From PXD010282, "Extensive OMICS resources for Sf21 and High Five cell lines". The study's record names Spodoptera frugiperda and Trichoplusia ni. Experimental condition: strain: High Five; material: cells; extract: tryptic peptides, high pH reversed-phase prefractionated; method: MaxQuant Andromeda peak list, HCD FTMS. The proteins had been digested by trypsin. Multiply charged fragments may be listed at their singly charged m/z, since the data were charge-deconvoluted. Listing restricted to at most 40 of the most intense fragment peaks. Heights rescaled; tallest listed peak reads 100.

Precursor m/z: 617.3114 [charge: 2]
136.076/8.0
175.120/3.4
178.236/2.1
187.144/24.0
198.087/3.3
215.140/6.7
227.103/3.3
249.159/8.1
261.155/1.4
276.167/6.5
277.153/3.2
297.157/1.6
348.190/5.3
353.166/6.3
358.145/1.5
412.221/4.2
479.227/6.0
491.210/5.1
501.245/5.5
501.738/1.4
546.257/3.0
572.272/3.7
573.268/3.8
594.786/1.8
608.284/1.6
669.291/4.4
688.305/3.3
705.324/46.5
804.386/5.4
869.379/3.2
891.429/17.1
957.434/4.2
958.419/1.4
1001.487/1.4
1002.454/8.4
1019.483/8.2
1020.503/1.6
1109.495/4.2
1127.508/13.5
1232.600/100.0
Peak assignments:
187.144,a2
215.140,b2
227.103,int(PE)
261.155,y2
348.190,y3
353.166,y6++
358.145,int(PEM)
412.221,b4-H2O
479.227,y4
501.245,y9-H2O++
501.738,y9-NH3++
688.305,y6-NH3
705.324,y6
804.386,y7
891.429,y8
1001.487,y9-H2O
1002.454,y9-NH3
1019.483,y9
Interpretation: TLQSVPEMSNK
Estimated confidence: almost certain
Intensity explained: 45%
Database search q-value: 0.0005
Stretches of unproven order: T1-L2, P6-E7, N10-K11